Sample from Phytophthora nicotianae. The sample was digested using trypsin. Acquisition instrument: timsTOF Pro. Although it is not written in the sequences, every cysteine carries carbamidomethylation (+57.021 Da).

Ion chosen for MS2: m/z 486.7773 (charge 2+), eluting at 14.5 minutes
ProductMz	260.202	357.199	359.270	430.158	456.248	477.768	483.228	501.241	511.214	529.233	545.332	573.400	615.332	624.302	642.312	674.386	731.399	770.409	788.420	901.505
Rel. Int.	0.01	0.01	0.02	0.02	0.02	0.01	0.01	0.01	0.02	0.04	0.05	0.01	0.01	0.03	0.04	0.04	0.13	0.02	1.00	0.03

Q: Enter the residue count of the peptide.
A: 10 residues long.

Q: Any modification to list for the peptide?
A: Negative.

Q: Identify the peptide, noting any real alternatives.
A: ALGGEGEVLK
Probability correct: 99%

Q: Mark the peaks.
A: 260.202 = y2; 357.199 = y7-H2O(2+); 359.270 = y3; 477.768 = precursor-H2O(2+); 545.332 = y5; 731.399 = y7; 770.409 = y8-H2O; 788.420 = y8; 901.505 = y9

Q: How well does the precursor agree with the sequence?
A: Theoretical m/z = 486.7717, thus error = +11.6 ppm.